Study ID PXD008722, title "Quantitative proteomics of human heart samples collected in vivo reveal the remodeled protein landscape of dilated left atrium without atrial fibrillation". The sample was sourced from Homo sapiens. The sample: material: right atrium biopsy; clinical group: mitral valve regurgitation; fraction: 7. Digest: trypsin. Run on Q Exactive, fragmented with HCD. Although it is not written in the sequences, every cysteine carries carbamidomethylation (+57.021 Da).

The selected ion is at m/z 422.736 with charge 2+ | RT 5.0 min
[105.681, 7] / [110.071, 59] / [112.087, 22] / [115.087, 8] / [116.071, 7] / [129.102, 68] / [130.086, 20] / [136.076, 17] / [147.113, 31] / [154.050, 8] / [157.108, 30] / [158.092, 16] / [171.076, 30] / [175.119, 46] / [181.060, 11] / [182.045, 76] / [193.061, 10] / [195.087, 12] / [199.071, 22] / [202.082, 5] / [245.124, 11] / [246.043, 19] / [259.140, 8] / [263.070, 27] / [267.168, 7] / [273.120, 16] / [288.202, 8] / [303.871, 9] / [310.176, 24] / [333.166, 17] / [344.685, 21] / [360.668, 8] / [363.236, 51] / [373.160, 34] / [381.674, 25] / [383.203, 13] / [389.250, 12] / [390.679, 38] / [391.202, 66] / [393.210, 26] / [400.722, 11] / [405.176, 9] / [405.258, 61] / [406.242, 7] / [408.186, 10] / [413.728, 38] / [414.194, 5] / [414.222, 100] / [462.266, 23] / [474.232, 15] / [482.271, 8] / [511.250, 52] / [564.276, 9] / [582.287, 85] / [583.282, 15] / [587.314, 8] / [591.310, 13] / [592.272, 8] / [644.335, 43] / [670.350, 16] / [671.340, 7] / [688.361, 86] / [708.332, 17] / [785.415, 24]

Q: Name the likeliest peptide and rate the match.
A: RPEVTSR (confident, 98%)

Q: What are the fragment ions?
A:
Imm-R-17 112.087
y1-18 157.108
y1-17 158.092
y1 175.119
y2-17 245.124
y6^2 344.685
b3 383.203
precursor-18^2 413.728
precursor-17^2 414.222
y4 462.266
b4 482.271
y5 591.310
b6 670.350
y6-17 671.340
y6 688.361

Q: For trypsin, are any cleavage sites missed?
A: No, none.